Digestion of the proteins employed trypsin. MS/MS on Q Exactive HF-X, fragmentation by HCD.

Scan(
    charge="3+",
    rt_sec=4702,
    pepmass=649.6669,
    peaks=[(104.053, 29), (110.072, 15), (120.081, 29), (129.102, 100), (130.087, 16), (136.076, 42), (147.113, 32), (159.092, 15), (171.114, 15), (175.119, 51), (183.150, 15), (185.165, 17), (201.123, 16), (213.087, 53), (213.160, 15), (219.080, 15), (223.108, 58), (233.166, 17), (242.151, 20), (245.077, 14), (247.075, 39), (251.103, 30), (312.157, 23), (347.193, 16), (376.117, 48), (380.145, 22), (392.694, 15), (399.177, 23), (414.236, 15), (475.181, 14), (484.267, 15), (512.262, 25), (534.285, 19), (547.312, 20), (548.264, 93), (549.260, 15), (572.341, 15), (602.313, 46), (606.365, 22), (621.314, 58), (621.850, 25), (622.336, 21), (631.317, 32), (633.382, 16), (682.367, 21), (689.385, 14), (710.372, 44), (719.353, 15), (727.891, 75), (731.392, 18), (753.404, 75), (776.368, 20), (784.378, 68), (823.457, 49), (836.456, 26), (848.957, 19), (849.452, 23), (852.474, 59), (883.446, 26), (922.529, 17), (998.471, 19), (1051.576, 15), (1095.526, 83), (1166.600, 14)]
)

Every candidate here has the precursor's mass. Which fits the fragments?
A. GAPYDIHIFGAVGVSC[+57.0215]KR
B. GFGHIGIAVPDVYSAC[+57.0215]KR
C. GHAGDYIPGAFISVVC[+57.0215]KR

Pick B, GFGHIGIAVPDVYSAC[+57.0215]KR.

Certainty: very high
Annotated peaks:
immonium H 110.072
immonium F 120.081
immonium Y 136.076
y1 175.119
internal GIA 242.151
internal VPD 312.157
y6^2 392.694
b4 399.177
a5 484.267
b5 512.262
y4 534.285
y9^2 548.264
y5 621.314
b7 682.367
b8 753.404
y6 784.378
b9 852.474
y7 883.446
y8 998.471
y9 1095.526
Probable co-eluting peptide: MDEVLYSIAEK (2+, m/z 649.32): y1 147.113, b2 247.075, y3 347.193, b3 376.117, y5 547.312, y6 710.372, y7 823.457, y8 922.529, y10 1166.600